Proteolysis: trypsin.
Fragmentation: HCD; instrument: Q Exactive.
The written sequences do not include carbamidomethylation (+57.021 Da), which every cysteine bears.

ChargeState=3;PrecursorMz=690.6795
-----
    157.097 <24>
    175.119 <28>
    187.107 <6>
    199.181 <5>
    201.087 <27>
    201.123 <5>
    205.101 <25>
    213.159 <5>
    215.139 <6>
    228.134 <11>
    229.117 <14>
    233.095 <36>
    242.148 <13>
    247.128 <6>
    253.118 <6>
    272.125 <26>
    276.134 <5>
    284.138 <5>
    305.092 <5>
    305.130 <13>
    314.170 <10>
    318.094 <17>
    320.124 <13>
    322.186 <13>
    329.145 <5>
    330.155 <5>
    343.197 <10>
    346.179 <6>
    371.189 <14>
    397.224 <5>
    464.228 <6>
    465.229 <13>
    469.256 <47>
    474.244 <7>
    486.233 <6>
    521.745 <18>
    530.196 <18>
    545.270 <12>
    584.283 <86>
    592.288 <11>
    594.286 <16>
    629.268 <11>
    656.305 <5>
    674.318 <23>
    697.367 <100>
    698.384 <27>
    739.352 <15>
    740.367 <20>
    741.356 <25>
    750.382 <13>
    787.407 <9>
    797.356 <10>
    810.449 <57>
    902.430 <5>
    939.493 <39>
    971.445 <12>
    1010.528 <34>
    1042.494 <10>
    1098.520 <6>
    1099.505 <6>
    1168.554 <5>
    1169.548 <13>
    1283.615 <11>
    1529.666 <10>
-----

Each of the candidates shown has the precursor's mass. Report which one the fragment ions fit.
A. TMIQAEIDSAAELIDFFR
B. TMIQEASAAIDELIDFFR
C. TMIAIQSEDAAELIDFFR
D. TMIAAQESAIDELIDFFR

A - TMIQAEIDSAAELIDFFR. The b and y ion matches total 16 for A, 11 for B, 10 for C and 9 for D.

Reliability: 0.99
Peaks accounted for: y1 175.12, y2 322.19, y3 469.26, y4 584.28, y5 697.37, y6 810.45, y7 939.49, y8 1010.53, y11 1283.62, b2 233.10, b3 346.18, b4 474.24, b5 545.27, b6 674.32, b7 787.41, b8 902.43, b6-H2O 656.31, b9-H2O 971.45, b10-H2O 1042.49, a2 205.10, int. AE 201.09, int. ID-CO 201.12, int. ID 229.12, int. IQ 242.15, int. AAE 272.13, int. AEI 314.17, int. QAE 329.15